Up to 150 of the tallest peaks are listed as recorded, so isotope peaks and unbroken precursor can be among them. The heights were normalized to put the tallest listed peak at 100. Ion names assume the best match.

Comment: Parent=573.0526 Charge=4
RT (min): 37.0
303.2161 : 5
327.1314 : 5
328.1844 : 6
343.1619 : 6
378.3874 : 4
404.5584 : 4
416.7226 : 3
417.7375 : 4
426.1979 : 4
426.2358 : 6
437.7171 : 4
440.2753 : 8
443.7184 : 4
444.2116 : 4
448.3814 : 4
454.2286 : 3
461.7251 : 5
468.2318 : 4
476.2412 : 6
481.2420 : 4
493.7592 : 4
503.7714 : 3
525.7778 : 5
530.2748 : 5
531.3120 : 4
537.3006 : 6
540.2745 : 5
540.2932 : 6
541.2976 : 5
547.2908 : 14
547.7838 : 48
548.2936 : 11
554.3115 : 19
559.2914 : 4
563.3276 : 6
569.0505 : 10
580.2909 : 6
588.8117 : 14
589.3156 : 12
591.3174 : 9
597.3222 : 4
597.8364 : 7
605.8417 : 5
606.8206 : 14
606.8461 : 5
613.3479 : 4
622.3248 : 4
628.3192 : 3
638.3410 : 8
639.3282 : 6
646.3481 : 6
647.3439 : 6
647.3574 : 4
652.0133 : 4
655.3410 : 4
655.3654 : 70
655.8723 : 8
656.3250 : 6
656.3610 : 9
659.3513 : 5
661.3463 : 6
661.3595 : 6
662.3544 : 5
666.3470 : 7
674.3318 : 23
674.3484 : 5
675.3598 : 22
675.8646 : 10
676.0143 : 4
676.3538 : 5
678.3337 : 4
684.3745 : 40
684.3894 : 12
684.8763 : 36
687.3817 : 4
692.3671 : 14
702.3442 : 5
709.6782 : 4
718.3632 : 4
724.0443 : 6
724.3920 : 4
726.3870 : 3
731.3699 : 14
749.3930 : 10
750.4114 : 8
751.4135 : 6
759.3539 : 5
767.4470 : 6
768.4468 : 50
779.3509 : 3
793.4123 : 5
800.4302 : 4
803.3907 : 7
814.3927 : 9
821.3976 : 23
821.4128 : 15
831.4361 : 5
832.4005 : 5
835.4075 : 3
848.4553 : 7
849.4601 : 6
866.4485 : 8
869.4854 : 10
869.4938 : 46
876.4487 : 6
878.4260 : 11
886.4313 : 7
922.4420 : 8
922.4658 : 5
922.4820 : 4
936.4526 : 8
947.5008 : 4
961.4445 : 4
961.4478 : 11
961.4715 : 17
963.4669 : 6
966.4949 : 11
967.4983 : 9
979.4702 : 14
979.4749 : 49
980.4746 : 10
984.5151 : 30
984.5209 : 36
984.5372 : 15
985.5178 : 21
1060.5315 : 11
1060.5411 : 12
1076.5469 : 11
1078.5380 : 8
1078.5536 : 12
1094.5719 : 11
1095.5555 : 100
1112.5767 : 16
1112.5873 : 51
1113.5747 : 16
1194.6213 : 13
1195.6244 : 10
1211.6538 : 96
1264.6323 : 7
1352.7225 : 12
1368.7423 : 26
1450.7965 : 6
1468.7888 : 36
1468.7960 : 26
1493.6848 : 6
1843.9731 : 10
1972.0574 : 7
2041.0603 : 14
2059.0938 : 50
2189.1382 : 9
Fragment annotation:
303.22 → y2
440.28 → y3
554.31 → y4
655.37 → y5
328.18 → y5++
768.45 → y6
869.49 → y7
984.52 → y8
1112.58 → y9
1211.65 → y10
404.56 → y10+++
684.37 → y12++
1468.79 → y13
1843.97 → y16
922.48 → y16++
1972.06 → y17
2059.09 → y18
1094.57 → y19++
674.33 → b6
821.40 → b7
922.44 → b8
461.73 → b8++
979.47 → b9
1078.54 → b10
638.34 → y5-NH3
966.49 → y8-H2O
1095.56 → y9-NH3
547.78 → y9-H2O++
1194.62 → y10-NH3
597.32 → y10-H2O++
675.36 → y12-H2O++
1450.80 → y13-H2O
726.39 → y13-NH3++
2041.06 → y18-H2O
656.33 → b6-H2O
803.39 → b7-H2O
961.47 → b9-H2O
481.24 → b9-H2O++
1060.53 → b10-H2O
702.34 → b13-NH3++
793.41 → a7
343.16 → VQN[Deamidated] internal
444.21 → VQN[Deamidated]T internal
675.86 → y12-H2O++ isotope
684.88 → y12++ isotope
967.50 → y8-H2O isotope
980.47 → b9 isotope
985.52 → y8 isotope
1113.57 → y9 isotope
1195.62 → y10-NH3 isotope
Peptide candidates: {"TESKLDFTGVVQN[Deamidated]TITNHKR": 0.98}
Mods: deamidation on N13
Calculated monoisotopic mass: 2288.1761 Da
Mass error: +2.3 ppm
Intensity explained: 57%
Cleavages seen: 17 of 19
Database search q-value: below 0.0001
Taxon: Chryseobacterium nematophagum
Observed mass: 2288.181 Da

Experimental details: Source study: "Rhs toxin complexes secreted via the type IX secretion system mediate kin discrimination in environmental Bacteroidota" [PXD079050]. The sample derives from Chryseobacterium nematophagum. Conditions of this sample: material: culture supernatant (secreted proteins); genotype: wild type; time: overnight culture; extract: TCA precipitation. The protein sample was treated with trypsin for digestion. Measurements were performed with timsTOF HT as the instrument.